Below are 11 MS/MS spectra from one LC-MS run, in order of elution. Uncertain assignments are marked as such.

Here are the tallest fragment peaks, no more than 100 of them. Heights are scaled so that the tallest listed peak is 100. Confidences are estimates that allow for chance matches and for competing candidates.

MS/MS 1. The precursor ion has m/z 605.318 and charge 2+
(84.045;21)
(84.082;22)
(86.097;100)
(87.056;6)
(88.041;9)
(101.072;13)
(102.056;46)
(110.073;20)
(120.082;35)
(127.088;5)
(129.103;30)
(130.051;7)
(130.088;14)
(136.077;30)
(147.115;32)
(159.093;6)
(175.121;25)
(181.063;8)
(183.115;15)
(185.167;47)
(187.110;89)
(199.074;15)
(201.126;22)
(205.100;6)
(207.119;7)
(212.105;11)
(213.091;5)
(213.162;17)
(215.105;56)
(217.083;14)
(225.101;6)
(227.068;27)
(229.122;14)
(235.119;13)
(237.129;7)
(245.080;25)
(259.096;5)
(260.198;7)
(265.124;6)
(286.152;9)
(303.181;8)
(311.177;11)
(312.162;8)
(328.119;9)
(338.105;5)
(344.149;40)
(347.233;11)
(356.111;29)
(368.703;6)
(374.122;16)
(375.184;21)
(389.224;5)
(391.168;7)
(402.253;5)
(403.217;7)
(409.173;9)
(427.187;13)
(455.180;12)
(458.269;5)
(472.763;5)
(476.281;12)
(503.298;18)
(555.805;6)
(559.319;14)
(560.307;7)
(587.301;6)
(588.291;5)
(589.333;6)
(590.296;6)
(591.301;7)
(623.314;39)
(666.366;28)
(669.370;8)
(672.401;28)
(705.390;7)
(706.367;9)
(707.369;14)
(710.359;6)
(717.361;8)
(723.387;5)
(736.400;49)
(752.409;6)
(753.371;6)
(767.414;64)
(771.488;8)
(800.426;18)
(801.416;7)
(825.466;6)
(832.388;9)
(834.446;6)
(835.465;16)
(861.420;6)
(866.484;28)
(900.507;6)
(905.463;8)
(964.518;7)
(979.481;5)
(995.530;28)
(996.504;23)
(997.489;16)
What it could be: {"DVEVTYTVQR": "secure"}
Protein match: Thimet oligopeptidase (THOP1, P52888)
Annotated peaks: {"imm(E-H2O)": 84.05, "a1": 88.04, "imm(Q)": 101.07, "imm(E)": 102.06, "imm(Y)": 136.08, "y1": 175.12, "a2": 187.11, "b2": 215.11, "y2-NH3": 286.15, "y2": 303.18, "b3": 344.15, "y3": 402.25, "y4": 503.30, "y5": 666.37, "y6": 767.41, "y7": 866.48, "y8": 995.53}

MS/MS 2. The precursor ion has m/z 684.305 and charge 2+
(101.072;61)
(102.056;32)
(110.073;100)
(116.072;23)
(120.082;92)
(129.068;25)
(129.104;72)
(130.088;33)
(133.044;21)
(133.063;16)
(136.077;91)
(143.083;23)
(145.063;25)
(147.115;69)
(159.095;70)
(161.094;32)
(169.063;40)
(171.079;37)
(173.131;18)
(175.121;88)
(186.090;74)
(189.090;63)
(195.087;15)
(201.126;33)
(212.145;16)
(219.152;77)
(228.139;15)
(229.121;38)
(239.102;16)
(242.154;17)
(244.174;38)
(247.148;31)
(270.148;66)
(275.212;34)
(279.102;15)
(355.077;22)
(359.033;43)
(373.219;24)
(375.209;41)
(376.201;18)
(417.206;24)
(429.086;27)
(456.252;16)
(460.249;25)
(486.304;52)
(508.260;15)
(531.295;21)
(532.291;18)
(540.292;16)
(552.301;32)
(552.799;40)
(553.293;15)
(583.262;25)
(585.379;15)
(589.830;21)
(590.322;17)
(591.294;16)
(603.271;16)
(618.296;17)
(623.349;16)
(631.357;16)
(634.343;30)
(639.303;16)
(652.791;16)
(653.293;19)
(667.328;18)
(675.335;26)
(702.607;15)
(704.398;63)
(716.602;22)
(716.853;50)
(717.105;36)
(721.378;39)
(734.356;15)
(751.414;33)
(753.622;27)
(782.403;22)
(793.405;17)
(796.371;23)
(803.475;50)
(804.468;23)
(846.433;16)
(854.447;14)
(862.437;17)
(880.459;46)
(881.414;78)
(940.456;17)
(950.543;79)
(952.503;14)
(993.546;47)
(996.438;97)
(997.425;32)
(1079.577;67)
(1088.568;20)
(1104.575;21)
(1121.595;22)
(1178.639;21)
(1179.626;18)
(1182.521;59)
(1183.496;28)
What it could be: {"GQWDC(+57.02)SSC(+57.02)LVR": "probable"}
Protein match: E3 SUMO-protein ligase RanBP2 (RANBP2, P49792)
Annotated peaks: {"imm(Q)": 101.07, "imm(C(cam))": 133.04, "imm(W)": 159.10, "b2-NH3": 169.06, "y1": 175.12, "b2": 186.09, "y5": 634.34, "y6": 721.38, "y7": 881.41, "y8": 996.44, "y9": 1182.52}

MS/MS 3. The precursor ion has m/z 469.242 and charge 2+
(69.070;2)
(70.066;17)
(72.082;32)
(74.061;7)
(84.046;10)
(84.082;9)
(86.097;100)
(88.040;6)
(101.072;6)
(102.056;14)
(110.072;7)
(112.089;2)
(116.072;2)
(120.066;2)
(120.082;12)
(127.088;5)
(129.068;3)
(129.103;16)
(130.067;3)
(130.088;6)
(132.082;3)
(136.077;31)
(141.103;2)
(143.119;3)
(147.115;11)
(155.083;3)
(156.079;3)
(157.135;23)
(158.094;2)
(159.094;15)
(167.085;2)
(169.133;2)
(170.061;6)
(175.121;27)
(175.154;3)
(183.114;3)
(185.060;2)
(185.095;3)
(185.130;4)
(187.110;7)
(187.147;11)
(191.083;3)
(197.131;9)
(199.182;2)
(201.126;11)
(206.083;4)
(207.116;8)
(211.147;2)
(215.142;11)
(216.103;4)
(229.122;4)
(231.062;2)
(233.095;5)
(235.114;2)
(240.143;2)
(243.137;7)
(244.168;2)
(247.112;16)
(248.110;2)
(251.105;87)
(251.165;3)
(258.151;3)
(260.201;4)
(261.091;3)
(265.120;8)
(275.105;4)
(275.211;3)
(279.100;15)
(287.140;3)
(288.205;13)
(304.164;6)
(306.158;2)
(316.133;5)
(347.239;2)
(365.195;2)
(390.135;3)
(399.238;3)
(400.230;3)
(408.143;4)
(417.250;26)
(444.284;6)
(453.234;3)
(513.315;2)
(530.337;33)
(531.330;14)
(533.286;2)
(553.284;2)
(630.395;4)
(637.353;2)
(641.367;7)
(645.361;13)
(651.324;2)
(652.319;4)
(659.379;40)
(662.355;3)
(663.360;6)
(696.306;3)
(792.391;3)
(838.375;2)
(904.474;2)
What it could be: {"DYEILER": "secure"}
Protein match: Isoleucine--tRNA ligase, cytoplasmic (IARS1, P41252)
Annotated peaks: {"imm(E-H2O)": 84.05, "imm(L/I)": 86.10, "a1": 88.04, "imm(E)": 102.06, "imm(R-NH3)": 112.09, "imm(Y)": 136.08, "y1-NH3": 158.09, "y1": 175.12, "internal EI-CO": 215.14, "internal EI": 243.14, "a2": 251.11, "b2-H2O": 261.09, "b2": 279.10, "y2-NH3": 287.14, "y2": 304.16, "b3-H2O": 390.14, "y3-H2O": 399.24, "b3": 408.14, "y3": 417.25, "y4": 530.34, "y5-H2O": 641.37, "y5": 659.38}

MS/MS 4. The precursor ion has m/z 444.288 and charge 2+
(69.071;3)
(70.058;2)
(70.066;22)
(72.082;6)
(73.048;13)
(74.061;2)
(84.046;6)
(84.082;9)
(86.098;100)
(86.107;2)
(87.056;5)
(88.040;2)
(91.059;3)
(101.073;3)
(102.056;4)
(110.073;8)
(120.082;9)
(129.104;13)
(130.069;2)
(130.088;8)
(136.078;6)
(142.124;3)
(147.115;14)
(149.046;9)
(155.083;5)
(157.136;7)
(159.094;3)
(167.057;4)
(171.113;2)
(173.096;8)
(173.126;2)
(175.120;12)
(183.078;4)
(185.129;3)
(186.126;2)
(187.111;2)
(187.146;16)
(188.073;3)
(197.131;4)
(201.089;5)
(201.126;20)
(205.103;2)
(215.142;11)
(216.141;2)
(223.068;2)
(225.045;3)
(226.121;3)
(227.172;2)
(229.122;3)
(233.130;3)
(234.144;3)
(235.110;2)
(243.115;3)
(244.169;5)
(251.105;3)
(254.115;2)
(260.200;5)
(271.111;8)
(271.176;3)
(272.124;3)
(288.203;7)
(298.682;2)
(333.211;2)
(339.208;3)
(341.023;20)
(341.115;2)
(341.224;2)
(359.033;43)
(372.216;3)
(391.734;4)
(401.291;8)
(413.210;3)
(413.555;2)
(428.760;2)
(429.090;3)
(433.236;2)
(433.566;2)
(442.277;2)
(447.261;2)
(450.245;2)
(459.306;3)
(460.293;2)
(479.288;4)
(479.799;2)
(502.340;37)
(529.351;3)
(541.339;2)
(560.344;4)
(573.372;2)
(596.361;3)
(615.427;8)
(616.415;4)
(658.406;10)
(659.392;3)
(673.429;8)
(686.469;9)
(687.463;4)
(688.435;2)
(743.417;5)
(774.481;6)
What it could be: {"ITLLNVSK": "probable"}
Protein match: Large ribosomal subunit protein uL4 (RPL4, P36578)
Annotated peaks: {"imm(V)": 72.08, "imm(T)": 74.06, "imm(K-NH3)": 84.08, "imm(L/I)": 86.10, "imm(N)": 87.06, "y1-H2O": 129.10, "y1-NH3": 130.09, "y1": 147.12, "a2": 187.15, "b2-H2O": 197.13, "b2": 215.14, "y2": 234.14, "y3": 333.21, "internal LLN": 341.22, "y4": 447.26, "y5": 560.34, "y6": 673.43, "y7": 774.48}

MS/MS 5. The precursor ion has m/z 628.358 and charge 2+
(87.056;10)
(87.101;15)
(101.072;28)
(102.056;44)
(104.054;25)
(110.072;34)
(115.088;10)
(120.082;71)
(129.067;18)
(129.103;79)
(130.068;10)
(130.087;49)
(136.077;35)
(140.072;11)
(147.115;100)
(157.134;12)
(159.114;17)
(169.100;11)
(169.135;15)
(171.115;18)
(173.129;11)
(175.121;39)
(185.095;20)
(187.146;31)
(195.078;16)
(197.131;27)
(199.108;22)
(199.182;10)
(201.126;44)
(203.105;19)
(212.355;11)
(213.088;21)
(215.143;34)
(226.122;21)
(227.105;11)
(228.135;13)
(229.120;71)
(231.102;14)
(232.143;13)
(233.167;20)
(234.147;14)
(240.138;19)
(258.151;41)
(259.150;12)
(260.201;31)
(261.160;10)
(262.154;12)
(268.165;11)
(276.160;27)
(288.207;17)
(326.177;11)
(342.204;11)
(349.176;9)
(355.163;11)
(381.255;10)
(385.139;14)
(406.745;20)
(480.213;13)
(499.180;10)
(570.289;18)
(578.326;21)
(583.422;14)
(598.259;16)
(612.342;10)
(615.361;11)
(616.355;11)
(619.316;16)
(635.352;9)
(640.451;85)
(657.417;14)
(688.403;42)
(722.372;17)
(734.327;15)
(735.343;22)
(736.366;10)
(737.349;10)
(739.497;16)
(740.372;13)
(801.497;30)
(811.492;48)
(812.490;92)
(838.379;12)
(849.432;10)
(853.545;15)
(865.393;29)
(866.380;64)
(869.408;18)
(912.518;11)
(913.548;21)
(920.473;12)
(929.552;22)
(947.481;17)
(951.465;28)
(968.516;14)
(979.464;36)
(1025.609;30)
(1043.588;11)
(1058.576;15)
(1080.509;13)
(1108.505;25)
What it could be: {"ETGDNVGPLIIK": "secure"}
Protein match: CDGSH iron-sulfur domain-containing protein 1 (CISD1, Q9NZ45)
Annotated peaks: {"imm(N)": 87.06, "a1": 102.06, "y1-H2O": 129.10, "y1-NH3": 130.09, "y1": 147.12, "a2": 203.11, "b2-H2O": 213.09, "b2": 231.10, "y2": 260.20, "internal GPLI": 381.26, "b4-H2O": 385.14, "b5-H2O": 499.18, "y5": 583.42, "b6-H2O": 598.26, "y6": 640.45, "y7": 739.50, "y8": 853.55, "b9-H2O": 865.39, "b9-NH3": 866.38, "b10-NH3": 979.46, "y10": 1025.61}

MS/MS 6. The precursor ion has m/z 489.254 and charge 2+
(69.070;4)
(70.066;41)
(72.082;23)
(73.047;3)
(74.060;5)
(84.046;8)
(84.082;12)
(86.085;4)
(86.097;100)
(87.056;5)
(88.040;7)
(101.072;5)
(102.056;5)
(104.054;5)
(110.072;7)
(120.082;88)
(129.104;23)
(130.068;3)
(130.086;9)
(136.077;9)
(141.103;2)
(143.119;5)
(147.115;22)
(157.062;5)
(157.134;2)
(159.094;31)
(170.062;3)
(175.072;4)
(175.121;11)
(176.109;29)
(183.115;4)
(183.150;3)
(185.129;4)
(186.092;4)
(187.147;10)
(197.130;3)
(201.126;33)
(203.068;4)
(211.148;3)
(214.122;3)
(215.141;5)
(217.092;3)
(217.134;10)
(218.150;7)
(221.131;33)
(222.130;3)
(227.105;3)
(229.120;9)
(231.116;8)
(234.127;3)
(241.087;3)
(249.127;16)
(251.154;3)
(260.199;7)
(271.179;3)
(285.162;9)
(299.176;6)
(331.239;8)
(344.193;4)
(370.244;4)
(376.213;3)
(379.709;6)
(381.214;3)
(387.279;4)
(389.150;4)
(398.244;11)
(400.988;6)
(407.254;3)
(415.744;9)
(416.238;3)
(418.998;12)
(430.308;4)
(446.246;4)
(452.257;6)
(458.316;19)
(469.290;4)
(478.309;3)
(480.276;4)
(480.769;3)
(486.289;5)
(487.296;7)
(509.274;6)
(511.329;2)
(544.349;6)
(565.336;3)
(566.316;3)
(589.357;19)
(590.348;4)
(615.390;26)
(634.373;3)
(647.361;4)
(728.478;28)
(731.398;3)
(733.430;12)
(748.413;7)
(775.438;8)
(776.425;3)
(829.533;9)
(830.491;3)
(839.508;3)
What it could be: {"SDWMAVIR": "outside chance"}
Annotated peaks: {"imm(V)": 72.08, "imm(L/I)": 86.10, "imm(D)": 88.04, "imm(M)": 104.05, "imm(W)": 159.09, "a2": 175.07, "y1": 175.12, "b2": 203.07, "y2-NH3": 271.18, "y6-NH3++": 379.71, "y3": 387.28, "b3": 389.15, "y4": 458.32, "y5": 589.36, "y6": 775.44}

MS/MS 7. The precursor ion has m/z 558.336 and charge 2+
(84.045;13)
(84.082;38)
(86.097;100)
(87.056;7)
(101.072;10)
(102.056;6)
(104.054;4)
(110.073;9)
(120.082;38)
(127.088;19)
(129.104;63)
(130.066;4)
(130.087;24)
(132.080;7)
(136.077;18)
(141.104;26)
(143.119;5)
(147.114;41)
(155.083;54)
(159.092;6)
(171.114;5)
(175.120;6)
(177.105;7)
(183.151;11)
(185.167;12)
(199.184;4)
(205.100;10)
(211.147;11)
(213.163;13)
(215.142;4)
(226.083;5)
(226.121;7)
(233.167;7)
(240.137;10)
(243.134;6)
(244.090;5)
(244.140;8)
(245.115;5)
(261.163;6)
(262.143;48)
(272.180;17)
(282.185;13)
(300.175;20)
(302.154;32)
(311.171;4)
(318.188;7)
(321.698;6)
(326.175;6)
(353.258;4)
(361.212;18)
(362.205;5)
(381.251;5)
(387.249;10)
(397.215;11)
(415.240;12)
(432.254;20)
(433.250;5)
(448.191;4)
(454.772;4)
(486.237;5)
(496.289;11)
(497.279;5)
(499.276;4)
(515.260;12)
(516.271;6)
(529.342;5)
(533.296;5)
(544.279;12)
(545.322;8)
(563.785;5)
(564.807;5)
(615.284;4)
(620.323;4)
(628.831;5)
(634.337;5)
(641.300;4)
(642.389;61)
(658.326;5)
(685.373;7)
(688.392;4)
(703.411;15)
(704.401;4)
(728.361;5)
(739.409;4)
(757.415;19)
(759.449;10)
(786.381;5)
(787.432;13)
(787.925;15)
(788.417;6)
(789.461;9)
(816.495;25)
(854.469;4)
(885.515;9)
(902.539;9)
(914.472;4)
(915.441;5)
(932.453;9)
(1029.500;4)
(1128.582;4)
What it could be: {"IWLGLSAVEK": "uncertain"}
Annotated peaks: {"imm(E-H2O)": 84.05, "imm(K-NH3)": 84.08, "imm(L/I)": 86.10, "imm(E)": 102.06, "y1-H2O": 129.10, "y1-NH3": 130.09, "y1": 147.11, "imm(W)": 159.09, "a2": 272.18, "b2": 300.18, "y5-NH3": 516.27, "y5": 533.30, "y7": 703.41, "y8": 816.50}

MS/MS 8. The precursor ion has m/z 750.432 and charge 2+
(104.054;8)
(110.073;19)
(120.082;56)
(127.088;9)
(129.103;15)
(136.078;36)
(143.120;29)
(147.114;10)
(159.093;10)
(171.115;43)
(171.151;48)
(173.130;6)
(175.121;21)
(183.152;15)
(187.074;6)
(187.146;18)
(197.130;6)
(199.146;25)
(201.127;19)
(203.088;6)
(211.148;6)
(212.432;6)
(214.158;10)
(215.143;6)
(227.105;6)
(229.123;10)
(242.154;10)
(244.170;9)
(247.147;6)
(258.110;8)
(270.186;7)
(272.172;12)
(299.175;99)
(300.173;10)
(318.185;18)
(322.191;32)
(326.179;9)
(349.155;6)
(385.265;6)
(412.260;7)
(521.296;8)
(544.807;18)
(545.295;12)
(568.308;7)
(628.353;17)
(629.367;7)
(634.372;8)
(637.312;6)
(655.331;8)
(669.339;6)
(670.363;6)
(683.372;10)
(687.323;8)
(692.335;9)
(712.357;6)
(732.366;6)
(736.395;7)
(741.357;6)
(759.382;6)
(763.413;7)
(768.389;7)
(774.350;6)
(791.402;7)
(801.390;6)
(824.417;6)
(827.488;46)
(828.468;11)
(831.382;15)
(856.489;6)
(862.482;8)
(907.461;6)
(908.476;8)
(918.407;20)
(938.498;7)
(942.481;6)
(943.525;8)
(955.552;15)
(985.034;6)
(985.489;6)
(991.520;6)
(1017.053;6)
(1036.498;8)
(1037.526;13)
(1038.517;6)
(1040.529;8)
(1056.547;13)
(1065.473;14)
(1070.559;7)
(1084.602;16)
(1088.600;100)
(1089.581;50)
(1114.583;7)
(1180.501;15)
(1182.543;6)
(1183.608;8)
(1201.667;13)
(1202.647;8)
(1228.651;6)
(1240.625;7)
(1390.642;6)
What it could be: {"GIQLPEVELSVSTK": "secure"}
Protein match: Neuroblast differentiation-associated protein AHNAK (AHNAK, Q09666)
Annotated peaks: {"y1-H2O": 129.10, "a2": 143.12, "y1": 147.11, "b2": 171.12, "b3": 299.18, "b4": 412.26, "y5": 521.30, "y10++": 544.81, "y6": 634.37, "internal PEVELS": 655.33, "y7": 763.41, "y8": 862.48, "y9": 991.52, "y10-H2O": 1070.56, "y10": 1088.60, "y11": 1201.67}

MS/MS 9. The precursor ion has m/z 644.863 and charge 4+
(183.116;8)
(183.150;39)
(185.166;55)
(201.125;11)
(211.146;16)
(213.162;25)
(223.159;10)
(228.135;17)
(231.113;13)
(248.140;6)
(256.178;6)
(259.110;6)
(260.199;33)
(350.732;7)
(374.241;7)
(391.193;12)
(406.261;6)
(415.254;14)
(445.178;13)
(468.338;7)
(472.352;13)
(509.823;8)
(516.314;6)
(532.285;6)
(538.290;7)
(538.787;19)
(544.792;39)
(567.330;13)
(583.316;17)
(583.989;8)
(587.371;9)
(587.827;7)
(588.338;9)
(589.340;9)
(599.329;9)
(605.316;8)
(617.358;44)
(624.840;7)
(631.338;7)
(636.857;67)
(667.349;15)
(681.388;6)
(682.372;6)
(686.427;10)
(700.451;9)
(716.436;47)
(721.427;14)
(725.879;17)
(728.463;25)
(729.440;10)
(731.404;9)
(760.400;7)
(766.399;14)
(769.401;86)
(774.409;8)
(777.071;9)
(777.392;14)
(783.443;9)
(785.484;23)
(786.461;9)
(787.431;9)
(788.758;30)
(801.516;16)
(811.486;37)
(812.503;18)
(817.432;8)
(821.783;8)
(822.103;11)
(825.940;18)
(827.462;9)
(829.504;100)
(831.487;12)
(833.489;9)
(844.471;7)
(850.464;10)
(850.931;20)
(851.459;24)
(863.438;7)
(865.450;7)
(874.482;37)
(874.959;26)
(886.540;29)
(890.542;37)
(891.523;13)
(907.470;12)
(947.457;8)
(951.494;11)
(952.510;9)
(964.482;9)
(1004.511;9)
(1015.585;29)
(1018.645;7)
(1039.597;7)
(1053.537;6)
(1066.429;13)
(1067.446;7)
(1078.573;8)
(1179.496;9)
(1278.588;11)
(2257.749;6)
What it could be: {"LVVRPYTPISSDDDKGFVDLVIK": "secure"}
Protein match: NADH-cytochrome b5 reductase 3 (CYB5R3, P00387)
Annotated peaks: {"a2": 185.17, "b2": 213.16, "y2": 260.20, "b7++": 415.25, "b4": 468.34, "y4": 472.35, "y9++": 509.82, "y10++": 567.33, "y16+++": 583.32, "y11++": 624.84, "y12++": 682.37, "y13++": 725.88, "b6": 728.46, "y14-H2O++": 760.40, "y14++": 769.40, "y21+++": 788.76, "b7-H2O": 811.49, "y15-NH3++": 817.43, "y22+++": 821.78, "y15++": 825.94, "b7": 829.50, "b16-H2O++": 863.44, "y16-H2O++": 865.45, "y8": 890.54, "y9": 1018.65}

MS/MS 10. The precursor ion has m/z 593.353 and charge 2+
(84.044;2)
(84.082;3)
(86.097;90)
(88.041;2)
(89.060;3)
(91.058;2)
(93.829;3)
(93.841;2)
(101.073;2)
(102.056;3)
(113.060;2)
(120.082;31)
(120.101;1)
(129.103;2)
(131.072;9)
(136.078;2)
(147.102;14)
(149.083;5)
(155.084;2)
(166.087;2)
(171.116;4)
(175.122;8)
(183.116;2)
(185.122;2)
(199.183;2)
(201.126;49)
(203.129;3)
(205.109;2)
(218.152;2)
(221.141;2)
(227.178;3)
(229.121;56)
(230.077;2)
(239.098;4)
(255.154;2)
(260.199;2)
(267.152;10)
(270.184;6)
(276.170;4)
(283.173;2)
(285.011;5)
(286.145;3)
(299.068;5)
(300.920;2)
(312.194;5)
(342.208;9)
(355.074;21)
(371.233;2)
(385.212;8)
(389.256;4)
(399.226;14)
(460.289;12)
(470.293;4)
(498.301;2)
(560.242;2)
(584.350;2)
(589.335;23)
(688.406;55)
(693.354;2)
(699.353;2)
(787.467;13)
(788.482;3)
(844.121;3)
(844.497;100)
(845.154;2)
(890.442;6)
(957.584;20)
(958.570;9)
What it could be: {"DLIGVVEALTR": "secure"}
Protein match: Patatin-like phospholipase domain-containing protein 6 (PNPLA6, Q8IY17)
Annotated peaks: {"imm(E-H2O)": 84.04, "imm(L/I)": 86.10, "a1": 88.04, "imm(E)": 102.06, "internal IG": 171.12, "y1": 175.12, "internal LI-CO": 199.18, "a2": 201.13, "internal LI": 227.18, "b2": 229.12, "internal IGV": 270.18, "y2": 276.17, "b3": 342.21, "a4": 371.23, "internal GVVE": 385.21, "y3": 389.26, "b4": 399.23, "y4": 460.29, "y9-H2O++": 470.29, "b5": 498.30, "prec-H2O++": 584.35, "y5": 589.34, "y6": 688.41, "y7": 787.47, "y8": 844.50, "y9": 957.58}

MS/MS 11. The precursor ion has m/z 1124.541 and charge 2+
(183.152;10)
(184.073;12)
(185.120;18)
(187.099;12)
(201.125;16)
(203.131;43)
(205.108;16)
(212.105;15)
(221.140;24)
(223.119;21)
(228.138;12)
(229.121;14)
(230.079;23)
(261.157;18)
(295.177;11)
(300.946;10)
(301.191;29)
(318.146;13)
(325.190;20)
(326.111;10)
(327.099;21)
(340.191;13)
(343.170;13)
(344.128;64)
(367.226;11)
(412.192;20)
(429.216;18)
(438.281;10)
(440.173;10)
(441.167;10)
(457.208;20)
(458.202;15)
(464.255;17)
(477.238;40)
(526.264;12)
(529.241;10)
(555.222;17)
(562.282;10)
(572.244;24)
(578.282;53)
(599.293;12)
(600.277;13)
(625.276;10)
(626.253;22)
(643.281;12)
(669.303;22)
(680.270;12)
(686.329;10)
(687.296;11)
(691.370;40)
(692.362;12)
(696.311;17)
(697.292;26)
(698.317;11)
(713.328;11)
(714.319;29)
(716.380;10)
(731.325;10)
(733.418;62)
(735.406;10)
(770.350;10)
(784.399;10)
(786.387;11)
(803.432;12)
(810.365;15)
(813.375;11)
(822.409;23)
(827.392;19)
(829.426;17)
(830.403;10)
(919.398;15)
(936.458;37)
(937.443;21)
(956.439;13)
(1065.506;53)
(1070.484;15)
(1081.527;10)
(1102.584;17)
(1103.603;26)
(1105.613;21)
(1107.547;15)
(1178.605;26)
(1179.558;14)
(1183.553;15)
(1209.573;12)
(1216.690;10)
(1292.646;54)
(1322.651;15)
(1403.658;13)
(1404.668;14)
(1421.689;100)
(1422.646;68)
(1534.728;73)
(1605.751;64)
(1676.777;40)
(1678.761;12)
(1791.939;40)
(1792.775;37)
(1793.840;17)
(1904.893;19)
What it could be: {"NN(+0.98)NIDAAIENIENMLTSENK": "uncertain", "N(+0.98)NNIDAAIENIENMLTSENK": "outside chance"}
Localization is not certain.
Protein match: Leucine-rich PPR motif-containing protein, mitochondrial (LRPPRC, P42704)
Annotated peaks (first sequence): {"b2": 230.08, "y2": 261.16, "b3-H2O": 326.11, "b3-NH3": 327.10, "b3": 344.13, "a4": 429.22, "b4-NH3": 440.17, "b4": 457.21, "y4": 477.24, "b5": 572.24, "y5": 578.28, "b6-NH3": 626.25, "b6": 643.28, "y6": 691.37, "b7-H2O": 696.31, "b7-NH3": 697.29, "b7": 714.32, "b8-NH3": 810.37, "y7": 822.41, "b8": 827.39, "y15-NH3++": 830.40, "y8": 936.46, "b9": 956.44, "y9": 1065.51, "b10": 1070.48, "b11": 1183.55, "y11": 1292.65, "y12-H2O": 1403.66, "y12-NH3": 1404.67, "y12": 1421.69, "y13": 1534.73, "y14": 1605.75, "y17": 1904.89}

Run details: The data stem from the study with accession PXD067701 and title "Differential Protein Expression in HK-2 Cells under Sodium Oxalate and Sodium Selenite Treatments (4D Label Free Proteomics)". Sample: Homo sapiens. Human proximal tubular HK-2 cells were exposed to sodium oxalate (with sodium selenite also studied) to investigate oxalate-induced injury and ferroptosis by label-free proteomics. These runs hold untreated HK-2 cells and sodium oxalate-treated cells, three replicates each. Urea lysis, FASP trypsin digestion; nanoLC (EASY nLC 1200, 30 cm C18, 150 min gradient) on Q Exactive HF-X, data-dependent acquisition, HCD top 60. Conditions of this sample: strain: HK-2; material: cells. For digestion, trypsin was used. MS/MS fragmentation: HCD.